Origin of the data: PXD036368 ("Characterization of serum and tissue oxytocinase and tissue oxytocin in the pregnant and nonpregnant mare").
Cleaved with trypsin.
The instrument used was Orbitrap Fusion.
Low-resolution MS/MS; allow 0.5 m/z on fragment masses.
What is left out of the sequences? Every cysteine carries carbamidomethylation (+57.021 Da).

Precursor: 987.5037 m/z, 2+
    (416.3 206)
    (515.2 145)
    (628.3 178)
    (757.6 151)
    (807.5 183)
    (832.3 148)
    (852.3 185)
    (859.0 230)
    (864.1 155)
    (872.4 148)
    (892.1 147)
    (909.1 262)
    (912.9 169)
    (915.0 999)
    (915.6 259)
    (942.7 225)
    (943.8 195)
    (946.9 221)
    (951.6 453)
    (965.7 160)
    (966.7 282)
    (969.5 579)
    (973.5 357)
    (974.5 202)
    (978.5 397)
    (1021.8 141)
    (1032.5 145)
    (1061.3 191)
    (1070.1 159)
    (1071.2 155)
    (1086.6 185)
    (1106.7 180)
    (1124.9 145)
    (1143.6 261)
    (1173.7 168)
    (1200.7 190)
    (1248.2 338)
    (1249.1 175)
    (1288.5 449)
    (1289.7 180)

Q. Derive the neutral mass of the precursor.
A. 1972.993 Da, obtained as 2 × (m/z − 1.00728).

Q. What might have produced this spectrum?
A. QLEESVDSLSEELVQLR
Certainty: near certain

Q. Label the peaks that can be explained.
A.
ion	m/z
y3	416.3
y4	515.2
y5	628.3
y8	973.5
y9	1086.6
y10	1173.7
y11	1288.5
prec-H2O(2+)	978.5
y8+i	974.5
y11+i	1289.7